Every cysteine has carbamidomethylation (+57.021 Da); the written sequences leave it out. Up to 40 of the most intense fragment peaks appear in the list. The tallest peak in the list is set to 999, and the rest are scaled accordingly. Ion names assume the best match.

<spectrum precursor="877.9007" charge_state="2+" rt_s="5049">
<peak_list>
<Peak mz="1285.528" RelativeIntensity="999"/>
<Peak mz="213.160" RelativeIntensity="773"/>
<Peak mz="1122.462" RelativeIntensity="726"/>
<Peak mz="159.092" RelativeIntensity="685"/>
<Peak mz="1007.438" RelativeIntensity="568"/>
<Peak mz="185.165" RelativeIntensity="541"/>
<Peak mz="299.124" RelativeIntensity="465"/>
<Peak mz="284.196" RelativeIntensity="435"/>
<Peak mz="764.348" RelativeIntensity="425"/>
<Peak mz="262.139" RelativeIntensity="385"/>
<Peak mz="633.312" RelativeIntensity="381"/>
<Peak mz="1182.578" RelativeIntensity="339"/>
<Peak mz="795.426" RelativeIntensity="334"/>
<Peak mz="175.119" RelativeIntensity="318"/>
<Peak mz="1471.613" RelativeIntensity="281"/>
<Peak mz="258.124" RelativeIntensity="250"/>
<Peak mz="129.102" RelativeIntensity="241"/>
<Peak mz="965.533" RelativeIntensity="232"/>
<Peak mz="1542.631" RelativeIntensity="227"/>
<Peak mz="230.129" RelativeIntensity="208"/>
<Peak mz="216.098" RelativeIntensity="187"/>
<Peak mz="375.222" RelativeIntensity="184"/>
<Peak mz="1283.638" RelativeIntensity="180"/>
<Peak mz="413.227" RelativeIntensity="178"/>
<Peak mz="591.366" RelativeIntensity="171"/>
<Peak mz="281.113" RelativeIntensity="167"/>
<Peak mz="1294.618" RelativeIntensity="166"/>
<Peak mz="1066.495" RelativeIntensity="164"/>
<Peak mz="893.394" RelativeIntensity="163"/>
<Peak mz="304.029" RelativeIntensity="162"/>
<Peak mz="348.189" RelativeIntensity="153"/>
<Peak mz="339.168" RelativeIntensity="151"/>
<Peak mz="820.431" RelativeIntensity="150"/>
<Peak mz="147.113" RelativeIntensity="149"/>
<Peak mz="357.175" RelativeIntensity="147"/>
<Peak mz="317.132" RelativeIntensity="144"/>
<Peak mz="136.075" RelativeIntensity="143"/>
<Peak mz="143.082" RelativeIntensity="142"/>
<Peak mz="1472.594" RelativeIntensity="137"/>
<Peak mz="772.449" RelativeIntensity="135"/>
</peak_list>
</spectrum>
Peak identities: y10 = 1285.528, b2 = 213.160, y9 = 1122.462, immonium W = 159.092, y8 = 1007.438, a2 = 185.165, b3 = 284.196, y6 = 764.348, y5 = 633.312, y1 = 175.119, y11 = 1471.613, internal AW = 258.124, y12 = 1542.631, internal AW-CO = 230.129, y3 = 413.227, y7 = 893.394, immonium Y = 136.075
First choice: VLAWYDNEMGYTHR
Est. probability: 0.99
Chemical formula: C79H111N21O23S | Error: -0.8 ppm | Intensity explained: 61% | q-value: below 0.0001 | From protein: Glyceraldehyde-3-phosphate dehydrogenase (gap, A0AAI8MQ04)

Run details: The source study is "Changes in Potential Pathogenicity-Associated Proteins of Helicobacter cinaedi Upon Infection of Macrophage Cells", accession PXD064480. The sample was obtained from Helicobacter cinaedi CCUG 18818 = ATCC BAA-847. Experimental condition: strain: ATCC BAA-847. The protein sample was treated with trypsin for digestion. Acquisition was done on Q Exactive HF.